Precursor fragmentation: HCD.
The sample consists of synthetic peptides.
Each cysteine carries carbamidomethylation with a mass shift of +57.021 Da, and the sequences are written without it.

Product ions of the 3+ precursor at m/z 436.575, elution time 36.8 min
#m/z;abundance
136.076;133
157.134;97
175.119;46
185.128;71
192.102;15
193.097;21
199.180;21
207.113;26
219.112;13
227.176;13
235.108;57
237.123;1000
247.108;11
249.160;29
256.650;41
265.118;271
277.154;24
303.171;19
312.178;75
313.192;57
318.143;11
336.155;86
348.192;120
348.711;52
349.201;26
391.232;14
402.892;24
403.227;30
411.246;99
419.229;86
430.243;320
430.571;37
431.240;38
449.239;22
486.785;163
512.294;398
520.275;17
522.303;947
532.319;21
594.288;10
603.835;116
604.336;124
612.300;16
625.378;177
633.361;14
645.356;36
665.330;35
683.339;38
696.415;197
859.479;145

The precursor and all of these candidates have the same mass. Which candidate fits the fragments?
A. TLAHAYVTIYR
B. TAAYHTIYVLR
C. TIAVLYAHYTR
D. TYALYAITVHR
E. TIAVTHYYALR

D. Per candidate, the matched b and y ions number 2 for A, 2 for B, 2 for C, 19 for D and 4 for E.

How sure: very strong, 99%
Marked peaks: y1 +R 175.119 | y2 +H 312.178 | y3 +V 411.246 | y4 +T 512.294 | y4²⁺ 256.650 | y5 +I 625.378 | y5²⁺ 313.192 | y6 +A 696.415 | y6²⁺ 348.711 | y7 +Y 859.479 | y7²⁺ 430.243 | y8²⁺ +L 486.785 | y9²⁺ +A 522.303 | y10²⁺ +Y 603.835 | y10³⁺ 402.892 | b2 +TY 265.118 | b3 +A 336.155 | b4 +L 449.239 | b5 +Y 612.300 | b6 +A 683.339 | b2-H2O 247.108 | b3-H2O 318.143 | b5-H2O 594.288 | b6-H2O 665.330 | a2 237.123 | precursor-H2O³⁺ 430.571 | AL-CO internal 157.134 | AL internal 185.128 | YA-CO internal 207.113 | YA internal 235.108 | LY-CO internal 249.160 | LY internal 277.154 | YAL internal 348.192 | ALYA internal 419.229 | Y immonium 136.076 | y10³⁺ 13C 403.227 | y10²⁺ 13C 604.336